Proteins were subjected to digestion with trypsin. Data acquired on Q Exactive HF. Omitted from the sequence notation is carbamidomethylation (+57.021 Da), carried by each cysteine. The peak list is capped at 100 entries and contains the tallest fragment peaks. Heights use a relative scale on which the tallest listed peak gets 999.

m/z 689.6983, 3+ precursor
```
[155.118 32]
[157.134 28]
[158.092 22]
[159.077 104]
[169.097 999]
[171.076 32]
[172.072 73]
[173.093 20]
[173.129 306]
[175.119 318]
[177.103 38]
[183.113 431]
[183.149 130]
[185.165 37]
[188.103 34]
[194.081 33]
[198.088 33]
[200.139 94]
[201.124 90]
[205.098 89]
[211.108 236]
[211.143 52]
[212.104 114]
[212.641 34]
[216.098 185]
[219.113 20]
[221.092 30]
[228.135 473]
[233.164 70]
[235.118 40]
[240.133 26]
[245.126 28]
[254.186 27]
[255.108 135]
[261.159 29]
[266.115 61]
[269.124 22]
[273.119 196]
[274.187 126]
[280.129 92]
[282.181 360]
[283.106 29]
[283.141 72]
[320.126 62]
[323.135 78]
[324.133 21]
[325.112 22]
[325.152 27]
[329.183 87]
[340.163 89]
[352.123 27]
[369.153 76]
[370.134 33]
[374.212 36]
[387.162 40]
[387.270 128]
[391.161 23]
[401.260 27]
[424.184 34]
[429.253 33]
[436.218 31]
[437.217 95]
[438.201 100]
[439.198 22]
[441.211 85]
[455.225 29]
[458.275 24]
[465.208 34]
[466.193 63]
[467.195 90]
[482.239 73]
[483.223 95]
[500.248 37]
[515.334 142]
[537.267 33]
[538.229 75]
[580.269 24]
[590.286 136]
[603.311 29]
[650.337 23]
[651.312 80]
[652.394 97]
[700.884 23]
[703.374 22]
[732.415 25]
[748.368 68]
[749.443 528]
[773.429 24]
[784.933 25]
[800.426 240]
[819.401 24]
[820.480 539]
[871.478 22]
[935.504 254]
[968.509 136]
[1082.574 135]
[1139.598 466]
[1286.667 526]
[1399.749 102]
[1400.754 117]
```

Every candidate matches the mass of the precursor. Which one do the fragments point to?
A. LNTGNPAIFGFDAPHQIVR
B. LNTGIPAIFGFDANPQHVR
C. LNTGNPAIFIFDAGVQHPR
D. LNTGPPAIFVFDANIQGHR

A: LNTGNPAIFGFDAPHQIVR.

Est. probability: 99%
Fragment matches: 175.12 y1; 274.19 y2; 387.27 y3; 515.33 y4; 652.39 y5; 749.44 y6; 820.48 y7; 935.50 y8; 1082.57 y9; 1139.60 y10; 1286.67 y11; 1399.75 y12; 228.14 b2; 329.18 b3; 500.25 b5; 158.09 y1-17; 732.42 y6-17; 211.11 b2-17; 482.24 b5-18; 483.22 b5-17; 580.27 b6-17; 651.31 b7-17; 200.14 a2; 159.08 internal-TG; 169.10 internal-PA; 172.07 internal-GN; 177.10 internal-FG-28; 188.10 internal-NT-28; 198.09 internal-NT-18; 205.10 internal-FG; 212.10 internal-NP; 216.10 internal-NT; 233.16 internal-IF-28; 235.12 internal-PH; 255.11 internal-NTG-18; 261.16 internal-IF; 269.12 internal-GNP; 273.12 internal-NTG; 282.18 internal-PAI; 283.14 internal-NPA; 320.13 internal-GFD; 340.16 internal-GNPA; 387.16 internal-NTGN; 391.16 internal-GFDA; 429.25 internal-PAIF; 467.20 internal-FGFD; 1400.75 y12 isotope